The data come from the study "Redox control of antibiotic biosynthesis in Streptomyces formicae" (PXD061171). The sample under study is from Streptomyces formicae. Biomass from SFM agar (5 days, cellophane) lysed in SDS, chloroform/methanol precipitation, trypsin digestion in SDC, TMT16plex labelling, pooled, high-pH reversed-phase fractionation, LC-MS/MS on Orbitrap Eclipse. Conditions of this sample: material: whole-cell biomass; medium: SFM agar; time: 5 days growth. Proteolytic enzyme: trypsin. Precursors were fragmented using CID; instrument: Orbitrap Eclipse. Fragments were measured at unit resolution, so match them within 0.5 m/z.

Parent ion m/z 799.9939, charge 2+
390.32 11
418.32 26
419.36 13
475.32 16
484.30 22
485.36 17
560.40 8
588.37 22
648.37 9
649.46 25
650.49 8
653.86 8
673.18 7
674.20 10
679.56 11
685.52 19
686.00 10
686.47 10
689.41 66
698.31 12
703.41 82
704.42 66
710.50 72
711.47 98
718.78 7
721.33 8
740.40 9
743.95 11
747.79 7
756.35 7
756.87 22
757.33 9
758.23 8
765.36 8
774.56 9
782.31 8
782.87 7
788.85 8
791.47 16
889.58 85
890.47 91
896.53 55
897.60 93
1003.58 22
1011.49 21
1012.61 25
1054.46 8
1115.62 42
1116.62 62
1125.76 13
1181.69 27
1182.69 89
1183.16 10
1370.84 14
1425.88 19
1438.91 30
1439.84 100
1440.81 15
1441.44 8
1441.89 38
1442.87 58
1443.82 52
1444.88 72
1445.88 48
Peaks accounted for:
y4: 484.30
y6 +LL: 710.50
y8 +AD: 896.53
y9 +D: 1011.49
y11 +GI: 1181.69
b1 +(+304.21)-L: 418.32
b2 +G: 475.32
b3 +I: 588.37
b4 +D: 703.41
b5 +A: 774.56
b6 +D: 889.58
b8 +LL: 1115.62
b4-18: 685.52
b5-18: 756.35
a1: 390.32
a3: 560.40
Putative IDs:
1. (+304.21)-LGIDADLLPLVR: 0.99
Modified residues: a TMTpro tag on the N-terminus; Calculated monoisotopic mass: 1597.9728 Da; Precursor error: +0.3 ppm; Explained intensity: 28%; Protein match: DNA 3'-5' helicase (KY5_6030c, A0A291QHL9); Residues: 142-153; Protein's organism: Streptomyces formicae